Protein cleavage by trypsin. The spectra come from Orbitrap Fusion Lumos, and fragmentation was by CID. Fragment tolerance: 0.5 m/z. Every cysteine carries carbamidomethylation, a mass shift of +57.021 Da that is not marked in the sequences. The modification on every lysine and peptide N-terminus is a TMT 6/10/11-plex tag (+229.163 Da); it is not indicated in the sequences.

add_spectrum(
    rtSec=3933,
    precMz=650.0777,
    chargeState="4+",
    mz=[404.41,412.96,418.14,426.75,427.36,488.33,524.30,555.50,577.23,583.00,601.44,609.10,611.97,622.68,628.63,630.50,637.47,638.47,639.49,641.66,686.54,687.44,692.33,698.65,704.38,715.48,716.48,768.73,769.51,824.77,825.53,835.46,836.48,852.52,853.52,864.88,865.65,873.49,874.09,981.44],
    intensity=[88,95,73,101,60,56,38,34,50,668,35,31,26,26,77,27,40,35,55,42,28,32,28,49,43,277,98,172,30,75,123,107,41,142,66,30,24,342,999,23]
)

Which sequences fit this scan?
EELNHPLGRPENCGQIYWR (confidence 99%)

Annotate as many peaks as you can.
426.75: b5²⁺, 488.33: b2, 524.30: y3, 583.00: y14³⁺, 601.44: b3, 637.47: y4, 715.48: b4, 716.48: b4+i, 768.73: y12²⁺, 835.46: b5-NH3, 836.48: b5-NH3+i, 852.52: b5, 853.52: b5+i, 873.49: y14²⁺

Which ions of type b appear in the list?
b2, b3, b4 and b5.

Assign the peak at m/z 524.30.
The peak at m/z 524.30 is assigned to y3, which represents the last 3 residues (YWR), charge 1+.

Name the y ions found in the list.
y3, y4, y12 and y14.